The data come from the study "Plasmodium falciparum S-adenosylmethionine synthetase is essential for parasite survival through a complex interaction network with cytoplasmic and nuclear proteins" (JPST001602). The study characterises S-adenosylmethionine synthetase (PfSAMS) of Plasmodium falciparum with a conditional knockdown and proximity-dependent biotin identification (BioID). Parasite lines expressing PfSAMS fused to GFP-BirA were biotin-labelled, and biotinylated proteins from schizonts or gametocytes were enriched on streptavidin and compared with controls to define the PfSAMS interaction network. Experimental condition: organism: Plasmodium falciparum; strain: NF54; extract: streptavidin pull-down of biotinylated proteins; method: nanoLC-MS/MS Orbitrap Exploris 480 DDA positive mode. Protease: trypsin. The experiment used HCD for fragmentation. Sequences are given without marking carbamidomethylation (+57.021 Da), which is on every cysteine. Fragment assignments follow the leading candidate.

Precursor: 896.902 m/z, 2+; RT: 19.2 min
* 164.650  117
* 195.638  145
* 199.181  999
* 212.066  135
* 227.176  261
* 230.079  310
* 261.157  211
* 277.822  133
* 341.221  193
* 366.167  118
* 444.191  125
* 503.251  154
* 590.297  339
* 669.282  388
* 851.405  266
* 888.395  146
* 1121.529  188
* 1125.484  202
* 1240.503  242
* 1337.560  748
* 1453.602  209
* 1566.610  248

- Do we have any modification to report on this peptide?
  No modification to report.

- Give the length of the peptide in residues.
  Residues: 15.

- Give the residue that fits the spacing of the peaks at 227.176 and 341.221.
  A difference of 114.045 is observed; it matches asparagine (N), residue mass 114.043.

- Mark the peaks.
  y2: 261.16
y4: 503.25
y5: 590.30
y7: 851.41
y9: 1125.48
y10: 1240.50
y11: 1337.56
y11^2: 669.28
y13: 1566.61
b2: 227.18
b3: 341.22
a2: 199.18
parent-NH3^2: 888.40
internal ND: 230.08

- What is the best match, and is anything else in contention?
  IINDPDCNNFSNQNK - almost certain, 99%

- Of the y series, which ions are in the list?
  y2, y4, y5, y7, y9, y10, y11 and y13.